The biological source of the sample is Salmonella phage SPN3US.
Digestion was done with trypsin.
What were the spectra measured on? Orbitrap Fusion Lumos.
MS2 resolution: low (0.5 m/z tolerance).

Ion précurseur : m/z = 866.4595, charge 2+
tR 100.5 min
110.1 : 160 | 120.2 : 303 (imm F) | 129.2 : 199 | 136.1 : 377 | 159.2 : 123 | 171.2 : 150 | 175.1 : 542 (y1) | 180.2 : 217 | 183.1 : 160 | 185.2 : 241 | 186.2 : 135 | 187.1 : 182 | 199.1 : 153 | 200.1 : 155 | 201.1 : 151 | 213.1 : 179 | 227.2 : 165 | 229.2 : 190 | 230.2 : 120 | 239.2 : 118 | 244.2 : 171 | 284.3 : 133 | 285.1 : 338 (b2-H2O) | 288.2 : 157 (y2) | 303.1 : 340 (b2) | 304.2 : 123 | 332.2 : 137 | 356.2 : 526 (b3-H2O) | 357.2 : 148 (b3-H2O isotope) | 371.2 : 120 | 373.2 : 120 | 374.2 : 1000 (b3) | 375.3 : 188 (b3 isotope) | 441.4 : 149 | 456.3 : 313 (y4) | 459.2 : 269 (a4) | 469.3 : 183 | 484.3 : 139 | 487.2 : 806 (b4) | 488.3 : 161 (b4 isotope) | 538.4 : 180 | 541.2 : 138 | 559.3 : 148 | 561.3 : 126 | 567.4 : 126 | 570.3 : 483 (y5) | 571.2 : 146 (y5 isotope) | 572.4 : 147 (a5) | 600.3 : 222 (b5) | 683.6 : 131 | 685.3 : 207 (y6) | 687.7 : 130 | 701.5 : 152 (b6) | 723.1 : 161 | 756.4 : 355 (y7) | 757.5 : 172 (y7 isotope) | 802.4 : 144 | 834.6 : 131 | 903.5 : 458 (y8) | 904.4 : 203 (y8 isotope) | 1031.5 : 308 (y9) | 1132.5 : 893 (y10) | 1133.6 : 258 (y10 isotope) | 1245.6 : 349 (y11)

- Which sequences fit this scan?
    [+42.0106]-LM[+15.9949]ALITQFADNPALR	0.85
  something unlisted	0.15

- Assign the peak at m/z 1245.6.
  m/z 1245.6 is labelled y11, which refers to the last 11 residues (ITQFADNPALR), charge 1+.

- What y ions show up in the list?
  y1, y2, y4, y5, y6, y7, y8, y9, y10 and y11.

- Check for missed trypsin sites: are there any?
  No.